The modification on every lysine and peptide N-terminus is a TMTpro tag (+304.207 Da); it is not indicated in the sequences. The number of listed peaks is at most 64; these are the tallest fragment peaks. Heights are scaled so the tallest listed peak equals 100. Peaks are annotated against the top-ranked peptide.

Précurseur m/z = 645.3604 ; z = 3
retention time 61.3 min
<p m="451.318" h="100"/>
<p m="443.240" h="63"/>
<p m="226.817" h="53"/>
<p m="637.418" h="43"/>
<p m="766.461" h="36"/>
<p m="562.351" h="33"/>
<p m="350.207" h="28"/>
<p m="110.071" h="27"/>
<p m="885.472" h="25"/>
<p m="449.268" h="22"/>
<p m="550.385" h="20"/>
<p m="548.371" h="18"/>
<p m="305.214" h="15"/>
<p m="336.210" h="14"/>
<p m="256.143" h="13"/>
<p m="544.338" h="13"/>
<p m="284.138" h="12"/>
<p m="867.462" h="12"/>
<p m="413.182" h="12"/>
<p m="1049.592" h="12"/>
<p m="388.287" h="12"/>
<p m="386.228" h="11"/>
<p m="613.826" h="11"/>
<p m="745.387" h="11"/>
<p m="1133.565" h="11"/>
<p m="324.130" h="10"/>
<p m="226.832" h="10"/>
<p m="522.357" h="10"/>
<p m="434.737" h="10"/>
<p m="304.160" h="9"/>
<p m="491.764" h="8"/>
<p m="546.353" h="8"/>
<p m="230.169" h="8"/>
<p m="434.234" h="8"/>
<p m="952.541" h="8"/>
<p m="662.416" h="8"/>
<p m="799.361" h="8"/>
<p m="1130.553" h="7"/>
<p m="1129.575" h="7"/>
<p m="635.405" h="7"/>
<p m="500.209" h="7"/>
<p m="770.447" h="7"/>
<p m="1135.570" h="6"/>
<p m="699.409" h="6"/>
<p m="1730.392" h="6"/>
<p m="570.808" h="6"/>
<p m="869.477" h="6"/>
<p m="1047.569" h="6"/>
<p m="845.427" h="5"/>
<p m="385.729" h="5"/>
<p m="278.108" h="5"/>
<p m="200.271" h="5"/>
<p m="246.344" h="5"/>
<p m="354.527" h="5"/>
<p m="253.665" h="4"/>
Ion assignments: none made
Proposed peptide: not identified
Measured neutral mass: 1933.059 Da

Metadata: Cleaved with trypsin. The spectra were recorded on Orbitrap Fusion Lumos.